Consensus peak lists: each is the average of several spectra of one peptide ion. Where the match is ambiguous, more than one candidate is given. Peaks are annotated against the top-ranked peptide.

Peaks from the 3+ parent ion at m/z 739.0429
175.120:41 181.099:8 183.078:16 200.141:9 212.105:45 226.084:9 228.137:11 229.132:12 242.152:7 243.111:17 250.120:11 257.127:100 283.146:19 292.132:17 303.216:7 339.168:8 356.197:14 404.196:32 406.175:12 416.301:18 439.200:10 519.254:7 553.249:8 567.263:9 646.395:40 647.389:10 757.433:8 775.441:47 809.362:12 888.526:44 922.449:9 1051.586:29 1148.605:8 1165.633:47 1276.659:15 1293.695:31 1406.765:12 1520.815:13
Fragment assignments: 175.120: y1 +R | 303.216: y2 +K | 416.301: y3 +L | 646.395: y5 +TE | 775.441: y6 +E | 888.526: y7 +L | 1051.586: y8 +Y | 1165.633: y9 +N | 1293.695: y10 +Q | 1406.765: y11 +L | 1520.815: y12 +N | 257.127: b2 +(+57.02)-AQ | 404.196: b3 +F | 567.263: b4 +Y | 809.362: b6 +QN | 922.449: b7 +L | 200.141: y3-NH3++ | 757.433: y6-H2O | 1148.605: y9-NH3 | 1276.659: y10-NH3 | 229.132: a2 | 228.137: int(NL) | 242.152: int(LQ) | 243.111: int(QN) | 292.132: int(YQ) | 356.197: int(QNL) | 406.175: int(YQN) | 439.200: int(QFY) | 519.254: int(YQNL) | 553.249: int(FYQN) | 647.389: y5 isotope
Leading candidate: (+57.02)-AQFYQNLQNYLETELKR 99%
Modifications: carbamidomethylation on the N-terminus; Theoretical neutral mass: 2214.1069 Da; Explained intensity: 85%; Species: Escherichia coli; Order not fixed by the main ion series: A1-Q2, T13-E14

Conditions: Material from Escherichia coli was analysed. Fragmentation method: HCD.